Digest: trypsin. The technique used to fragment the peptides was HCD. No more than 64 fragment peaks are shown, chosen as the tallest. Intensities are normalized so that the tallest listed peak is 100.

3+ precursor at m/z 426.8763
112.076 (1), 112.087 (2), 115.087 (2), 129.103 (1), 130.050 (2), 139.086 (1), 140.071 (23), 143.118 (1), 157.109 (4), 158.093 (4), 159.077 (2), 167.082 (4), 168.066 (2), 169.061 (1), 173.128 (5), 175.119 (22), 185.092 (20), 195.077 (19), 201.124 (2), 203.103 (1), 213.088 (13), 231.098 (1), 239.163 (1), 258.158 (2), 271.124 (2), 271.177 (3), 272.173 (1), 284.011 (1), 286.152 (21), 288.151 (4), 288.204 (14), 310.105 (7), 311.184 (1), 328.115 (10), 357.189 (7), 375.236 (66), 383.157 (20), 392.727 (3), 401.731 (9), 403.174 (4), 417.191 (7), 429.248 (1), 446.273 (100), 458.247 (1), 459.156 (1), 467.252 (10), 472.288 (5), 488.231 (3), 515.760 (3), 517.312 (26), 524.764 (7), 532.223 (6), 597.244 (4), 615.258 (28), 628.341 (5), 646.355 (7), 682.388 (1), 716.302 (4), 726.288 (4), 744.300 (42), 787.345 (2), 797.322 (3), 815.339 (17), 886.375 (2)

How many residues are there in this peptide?
It contains 11 residues.

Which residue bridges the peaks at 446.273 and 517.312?
Between the peaks lies a gap of 71.039, matching alanine (A), for which the residue mass is 71.037.

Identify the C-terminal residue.
Arginine, i.e. R.

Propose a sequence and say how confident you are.
* ETDMREAASLR (99%)

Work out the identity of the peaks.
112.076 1 ?
112.087 2 R-NH3 immonium
115.087 2 ?
129.103 1 ?
130.050 2 ?
139.086 1 ?
140.071 23 ?
143.118 1 ?
157.109 4 y1-H2O
158.093 4 y1-NH3
159.077 2 AS internal
167.082 4 ?
168.066 2 ?
169.061 1 ?
173.128 5 SL-CO internal
175.119 22 y1
185.092 20 ?
195.077 19 ?
201.124 2 SL internal
203.103 1 a2
213.088 13 b2-H2O
231.098 1 b2
239.163 1 ?
258.158 2 RE-CO internal
271.124 2 ?
271.177 3 y2-NH3
272.173 1 ?
284.011 1 ?
286.152 21 RE internal
288.151 4 MR internal
288.204 14 y2
310.105 7 ?
311.184 1 ?
328.115 10 b3-H2O
357.189 7 REA internal
375.236 66 y3
383.157 20 ?
392.727 3 y7-H2O^2
401.731 9 y7^2
403.174 4 DMR internal
417.191 7 MRE internal
429.248 1 y4-NH3
446.273 100 y4
458.247 1 y8-H2O^2
459.156 1 b4-H2O
467.252 10 y8^2
472.288 5 ?
488.231 3 MREA internal
515.760 3 y9-H2O^2
517.312 26 y5
524.764 7 y9^2
532.223 6 DMRE internal
597.244 4 ?
615.258 28 b5-H2O
628.341 5 y6-H2O
646.355 7 y6
682.388 1 ?
716.302 4 ?
726.288 4 ?
744.300 42 b6-H2O
787.345 2 ?
797.322 3 ?
815.339 17 b7-H2O
886.375 2 b8-H2O

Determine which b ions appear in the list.
b2.

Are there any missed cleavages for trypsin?
1 found, after R5.

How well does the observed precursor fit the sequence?
Using the theoretical m/z of 426.8751, one obtains an error of +2.9 ppm.

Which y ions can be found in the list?
y1, y2, y3, y4, y5, y6, y7, y8 and y9.